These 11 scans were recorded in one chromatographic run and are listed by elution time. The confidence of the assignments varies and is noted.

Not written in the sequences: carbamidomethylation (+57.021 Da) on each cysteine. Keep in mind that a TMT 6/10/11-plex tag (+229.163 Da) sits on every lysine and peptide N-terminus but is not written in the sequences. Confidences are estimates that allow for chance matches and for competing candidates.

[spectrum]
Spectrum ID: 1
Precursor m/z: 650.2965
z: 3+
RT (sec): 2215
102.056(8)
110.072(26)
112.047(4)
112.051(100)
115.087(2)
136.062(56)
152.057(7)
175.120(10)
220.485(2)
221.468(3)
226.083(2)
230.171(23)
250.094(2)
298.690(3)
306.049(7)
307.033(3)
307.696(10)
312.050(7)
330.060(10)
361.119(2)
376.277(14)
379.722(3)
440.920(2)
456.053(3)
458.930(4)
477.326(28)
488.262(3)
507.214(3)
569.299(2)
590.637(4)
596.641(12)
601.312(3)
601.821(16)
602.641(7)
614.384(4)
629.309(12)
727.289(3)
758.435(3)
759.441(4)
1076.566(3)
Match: SGS[Phospho]GEM[Oxidation]TSEGSHTK 55%; alternatively S[Phospho]GSGEM[Oxidation]TSEGSHTK 35%
The fragments leave the site open.
Source protein: Bridge-like lipid transfer protein family member 3B (Bltp3b, A2RSJ4)
Ion assignments for the leading candidate:
mz,ion
477.326,y2
110.072,imm. H
230.171,intact tag
376.277,y1
629.309,b5-H3PO4
307.696,y3 2+
102.056,imm. E
614.384,y3
298.690,y3-H2O 2+
379.722,y5 2+
727.289,b5
758.435,y5

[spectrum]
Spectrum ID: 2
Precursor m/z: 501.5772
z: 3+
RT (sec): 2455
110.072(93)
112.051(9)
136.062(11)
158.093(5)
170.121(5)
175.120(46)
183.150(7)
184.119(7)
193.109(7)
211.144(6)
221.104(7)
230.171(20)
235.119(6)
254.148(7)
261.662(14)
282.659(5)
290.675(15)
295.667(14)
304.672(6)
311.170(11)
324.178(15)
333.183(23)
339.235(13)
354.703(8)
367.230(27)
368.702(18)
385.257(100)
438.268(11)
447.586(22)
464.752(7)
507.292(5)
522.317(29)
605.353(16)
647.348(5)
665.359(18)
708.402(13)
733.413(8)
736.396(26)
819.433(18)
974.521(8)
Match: HAS[Phospho]TGAM[Oxidation]HPLR 95%; alternatively HAST[Phospho]GAM[Oxidation]HPLR 5%
The fragments leave the site open.
Chemical formula: C57[13C]4H101N19[15N]O20PS; Share of listed intensity explained: 74%; Source protein: Voltage-gated inwardly rectifying potassium channel KCNH2 (Kcnh2, O35219); Residues the ladder does not order: S3-M7, P9-L10
Ion assignments for the leading candidate:
mz,ion
385.257,y3
110.072,imm. H
175.120,y1
522.317,y4
367.230,b1
736.396,b6-H3PO4
333.183,b5-H3PO4 2+
230.171,intact tag
368.702,b6-H3PO4 2+
665.359,b5-H3PO4
605.353,y5-CH4SO
261.662,y4 2+
339.235,a1
438.268,b2
733.413,y7-CH4SO
254.148,b3-H3PO4 2+
184.119,b1 2+
183.150,int(PL-CO)
211.144,int(PL)
235.119,int(HP)
304.672,b4-H3PO4 2+
158.093,y1-NH3
507.292,b3-H3PO4

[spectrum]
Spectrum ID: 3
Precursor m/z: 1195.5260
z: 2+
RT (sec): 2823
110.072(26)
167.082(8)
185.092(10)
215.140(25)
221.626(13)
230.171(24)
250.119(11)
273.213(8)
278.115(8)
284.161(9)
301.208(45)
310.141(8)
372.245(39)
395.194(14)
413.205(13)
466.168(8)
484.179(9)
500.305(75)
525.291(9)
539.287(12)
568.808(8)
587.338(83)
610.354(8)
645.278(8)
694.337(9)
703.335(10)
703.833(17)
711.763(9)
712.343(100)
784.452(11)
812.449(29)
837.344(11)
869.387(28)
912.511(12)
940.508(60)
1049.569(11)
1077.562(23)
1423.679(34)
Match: AAQSPQQHSSGDPTEEES[Phospho]PV 85%; alternatively AAQSPQQHSSGDPT[Phospho]EEESPV 15%
The fragments leave the site open.
Chemical formula: C92[13C]4H150N26[15N]O42P; Share of listed intensity explained: 83%; Source protein: Monocarboxylate transporter 1 (Slc16a1, P53986); Residues the ladder does not order: P5-Q6, S9-D12, P13-S18, P19-V20
Ion assignments for the leading candidate:
mz,ion
712.343,b12 2+
587.338,b4
500.305,b3
940.508,b7
301.208,b1
372.245,b2
1423.679,b12
812.449,b6
869.387,y8-H3PO4
110.072,imm. H
215.140,y2
230.171,intact tag
1077.562,b8
703.833,b12-NH3 2+
413.205,y4-H3PO4
912.511,a7
1049.569,a8
784.452,a6
185.092,int(SP)
703.335,b12-H2O 2+
284.161,y3-H3PO4
273.213,a1
167.082,int(SP-H2O)

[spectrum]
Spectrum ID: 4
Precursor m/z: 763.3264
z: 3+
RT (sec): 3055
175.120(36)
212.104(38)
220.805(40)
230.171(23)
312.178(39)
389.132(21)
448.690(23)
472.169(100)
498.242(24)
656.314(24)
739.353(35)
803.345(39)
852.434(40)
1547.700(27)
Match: SGPS[Phospho]GNSCTSQLM[Oxidation]ASGEHR 30%; alternatively S[Phospho]GPSGNSCTSQLM[Oxidation]ASGEHR 25%; alternatively SGPSGNS[Phospho]CTSQLM[Oxidation]ASGEHR 25%; alternatively SGPSGNSCTS[Phospho]QLM[Oxidation]ASGEHR 5%; alternatively another sequence or form 15%
The fragments leave the site open.
Source protein: Phosphatidylinositol 4-phosphate 5-kinase type-1 alpha (Pip5k1a, P70182)
Ion assignments for the leading candidate:
mz,ion
852.434,y8-CH4SO
312.178,y2
803.345,y7
175.120,y1
739.353,y7-CH4SO
498.242,y4
656.314,y6
230.171,intact tag

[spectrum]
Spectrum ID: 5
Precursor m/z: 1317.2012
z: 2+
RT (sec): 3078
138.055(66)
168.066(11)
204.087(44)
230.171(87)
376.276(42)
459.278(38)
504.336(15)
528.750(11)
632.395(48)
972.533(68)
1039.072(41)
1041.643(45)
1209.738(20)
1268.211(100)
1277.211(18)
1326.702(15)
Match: TQPQKVS[Phospho]PEQPQDQQK 90%
Chemical formula: C102[13C]12H189N27[15N]3O38P; Share of listed intensity explained: 75%; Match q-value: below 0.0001; Source protein: Protein piccolo (Pclo, Q9QYX7); Residues the ladder does not order: T1-Q2, P3-K5, V6-Q10, P11-D13
Ion assignments:
mz,ion
1268.211,precursor-H3PO4 2+
230.171,intact tag
972.533,y6
632.395,y3
1041.643,b5
376.276,y1
1039.072,y14-H3PO4 2+
459.278,b2
1209.738,b7-H3PO4
504.336,y2

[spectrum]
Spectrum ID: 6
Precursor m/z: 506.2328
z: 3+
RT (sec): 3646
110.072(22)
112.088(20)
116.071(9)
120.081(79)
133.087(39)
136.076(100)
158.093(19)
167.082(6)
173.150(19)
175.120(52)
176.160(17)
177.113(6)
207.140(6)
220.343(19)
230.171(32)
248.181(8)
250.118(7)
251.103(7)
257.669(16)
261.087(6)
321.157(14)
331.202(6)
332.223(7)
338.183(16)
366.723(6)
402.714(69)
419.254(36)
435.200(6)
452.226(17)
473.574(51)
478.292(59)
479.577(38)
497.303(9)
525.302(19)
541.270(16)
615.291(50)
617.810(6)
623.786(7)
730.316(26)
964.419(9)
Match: S[Phospho]RSFDYNYR 95%
Chemical formula: C61[13C]4H95N17[15N]O22P; Share of listed intensity explained: 60%; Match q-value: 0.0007; Source protein: Serine/arginine-rich splicing factor 10 (Srsf10, Q9R0U0); Residues the ladder does not order: S1-R2, S3-F4
Ion assignments:
mz,ion
136.076,imm. Y
120.081,imm. F
402.714,b5-H3PO4 2+
175.120,y1
473.574,precursor-H3PO4 3+
615.291,y4
230.171,intact tag
730.316,y5
112.088,imm. R-NH3
158.093,y1-NH3
452.226,y3
541.270,b7-H3PO4 2+
338.183,y2
321.157,y2-NH3
964.419,y7
435.200,y3-NH3

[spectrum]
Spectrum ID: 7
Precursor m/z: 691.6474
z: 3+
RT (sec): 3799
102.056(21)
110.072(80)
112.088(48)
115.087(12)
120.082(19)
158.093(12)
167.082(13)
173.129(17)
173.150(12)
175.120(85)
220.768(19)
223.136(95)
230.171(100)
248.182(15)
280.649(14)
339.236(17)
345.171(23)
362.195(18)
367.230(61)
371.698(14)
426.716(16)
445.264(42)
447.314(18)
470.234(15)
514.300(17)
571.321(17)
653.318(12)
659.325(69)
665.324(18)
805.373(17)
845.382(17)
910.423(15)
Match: HFGS[Phospho]TESITDEDGGRR 35%; alternatively HFGST[Phospho]ESITDEDGGRR 20%; alternatively HFGSTES[Phospho]ITDEDGGRR 20%; alternatively HFGSTESIT[Phospho]DEDGGRR 15%
The fragments leave the site open.
Source protein: Microtubule-associated serine/threonine-protein kinase 1 (Mast1, Q9R1L5)
Ion assignments for the leading candidate:
mz,ion
230.171,intact tag
223.136,y4 2+
175.120,y1
110.072,imm. H
367.230,b1
112.088,imm. R-NH3
445.264,y4
345.171,y6 2+
102.056,imm. E
120.082,imm. F
339.236,a1
571.321,b3
514.300,b2
280.649,y5 2+
158.093,y1-NH3

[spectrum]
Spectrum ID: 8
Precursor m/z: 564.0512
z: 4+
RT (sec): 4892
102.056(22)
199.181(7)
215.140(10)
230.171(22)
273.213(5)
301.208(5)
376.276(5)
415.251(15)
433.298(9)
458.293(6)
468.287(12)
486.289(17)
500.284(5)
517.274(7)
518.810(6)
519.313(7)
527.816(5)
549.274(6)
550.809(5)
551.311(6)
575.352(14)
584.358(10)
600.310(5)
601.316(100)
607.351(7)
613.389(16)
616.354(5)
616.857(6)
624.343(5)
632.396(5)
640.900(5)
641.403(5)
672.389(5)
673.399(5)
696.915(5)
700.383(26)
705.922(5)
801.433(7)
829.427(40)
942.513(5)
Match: ANADVEIITPRS[Phospho]PM[Oxidation]GK 98%
Chemical formula: C88[13C]8H164N23[15N]2O32PS; Share of listed intensity explained: 76%; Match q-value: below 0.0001; Source protein: Phospholipid phosphatase-related protein type 4 (Plppr4, Q7TME0); Residues the ladder does not order: I8-T9, P10-M14
Ion assignments:
mz,ion
601.316,b4
829.427,b6
700.383,b5
102.056,imm. E
230.171,intact tag
486.289,b3
613.389,y4-CH4SO
415.251,b2
215.140,int(IT)
433.298,y2
607.351,y9-H3PO4 2+
517.274,y7-CH4SO 2+
801.433,a6
458.293,a3
551.311,y8-H3PO4 2+ iso1
549.274,y7 2+
301.208,b1
500.284,y7-H3PO4 2+
273.213,a1
376.276,y1
942.513,b7
672.389,a5
550.809,y8-H3PO4 2+

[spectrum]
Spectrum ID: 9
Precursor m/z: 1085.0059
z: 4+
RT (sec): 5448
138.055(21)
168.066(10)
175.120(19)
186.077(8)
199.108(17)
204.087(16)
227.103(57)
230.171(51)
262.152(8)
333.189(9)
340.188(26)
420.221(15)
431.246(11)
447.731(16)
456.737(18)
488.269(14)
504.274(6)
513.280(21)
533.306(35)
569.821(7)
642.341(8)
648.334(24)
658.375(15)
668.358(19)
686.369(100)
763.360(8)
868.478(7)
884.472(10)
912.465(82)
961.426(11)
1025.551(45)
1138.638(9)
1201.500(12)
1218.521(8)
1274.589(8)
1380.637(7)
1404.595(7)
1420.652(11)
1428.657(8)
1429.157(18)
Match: SNGPTPELLASSPPDNKSPDEATAADQES[Phospho]EDDLSASR 85%; alternatively another sequence or form 15%
Chemical formula: C170[13C]8H285N46[15N]2O75P; Share of listed intensity explained: 79%; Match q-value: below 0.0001; Source protein: FERM, ARHGEF and pleckstrin domain-containing protein 1 (Farp1, F8VPU2); Residues the ladder does not order: S1-N2, P4-T5, P6-E7, A10-E30
Ion assignments:
mz,ion
686.369,b5
912.465,b7
227.103,int(PE)
230.171,intact tag
1025.551,b8
533.306,y5
340.188,int(PEL)
648.334,y6
668.358,b5-H2O
175.120,y1
1429.157,y25-H3PO4 2+ iso1
199.108,int(PT)
658.375,a5
420.221,y4
488.269,b3
961.426,y9-H3PO4
431.246,b2
884.472,a7
1138.638,b9
333.189,y3
1428.657,y25-H3PO4 2+
763.360,y7
262.152,y2
1218.521,y11-H3PO4
1404.595,y13-H3PO4
868.478,int(PPDNKS)

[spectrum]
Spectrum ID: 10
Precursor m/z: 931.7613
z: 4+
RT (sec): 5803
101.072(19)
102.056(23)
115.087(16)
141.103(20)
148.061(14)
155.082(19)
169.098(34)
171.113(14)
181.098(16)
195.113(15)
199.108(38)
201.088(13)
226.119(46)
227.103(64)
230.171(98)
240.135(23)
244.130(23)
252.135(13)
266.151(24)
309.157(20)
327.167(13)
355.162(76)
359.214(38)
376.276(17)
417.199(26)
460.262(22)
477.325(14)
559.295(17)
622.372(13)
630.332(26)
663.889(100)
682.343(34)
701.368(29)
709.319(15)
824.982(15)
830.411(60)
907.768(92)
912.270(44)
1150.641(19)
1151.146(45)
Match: ETPSIEKT[Phospho]PPAVATDQKLEESEVTK 70%; alternatively ETPS[Phospho]IEKTPPAVATDQKLEESEVTK 20%
The fragments leave the site open.
Source protein: Protein piccolo (Pclo, Q9QYX7)
Ion assignments for the leading candidate:
mz,ion
663.889,b8-H3PO4 2+
230.171,intact tag
1151.146,y17 2+ iso1
359.214,b1
102.056,imm. E
460.262,b2
101.072,imm. Q
1150.641,y17 2+
376.276,y1
824.982,y10 2+
477.325,y2
622.372,b7 2+

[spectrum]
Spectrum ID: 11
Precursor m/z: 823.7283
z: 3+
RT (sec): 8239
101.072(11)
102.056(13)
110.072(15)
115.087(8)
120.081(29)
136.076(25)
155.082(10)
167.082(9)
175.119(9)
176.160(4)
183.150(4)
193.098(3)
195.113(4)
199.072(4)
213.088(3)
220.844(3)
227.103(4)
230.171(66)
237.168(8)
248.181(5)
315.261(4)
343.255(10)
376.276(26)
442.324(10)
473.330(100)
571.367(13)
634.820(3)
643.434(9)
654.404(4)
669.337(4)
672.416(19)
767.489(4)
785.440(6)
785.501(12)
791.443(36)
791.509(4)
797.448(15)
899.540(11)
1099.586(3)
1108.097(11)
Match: IVETINS[Phospho]DSDS[Phospho]EFGIPK 35%; alternatively IVETINSDS[Phospho]DS[Phospho]EFGIPK 35%; alternatively IVETINS[Phospho]DS[Phospho]DSEFGIPK 30%
The fragments leave the site open.
Source protein: DNA topoisomerase 2-beta (Top2b, Q64511)
Ion assignments for the leading candidate:
mz,ion
473.330,y2
230.171,intact tag
120.081,imm. F
376.276,y1
672.416,b4
571.367,b3
102.056,imm. E
785.501,b5
899.540,b6
442.324,b2
343.255,b1
643.434,y4
237.168,y2 2+
654.404,b4-H2O
767.489,b5-H2O
315.261,a1

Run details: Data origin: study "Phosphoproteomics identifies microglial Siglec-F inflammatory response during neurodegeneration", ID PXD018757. The sample was sourced from Mus musculus. Proteolytic enzyme: trypsin. Fragment ions were generated by HCD.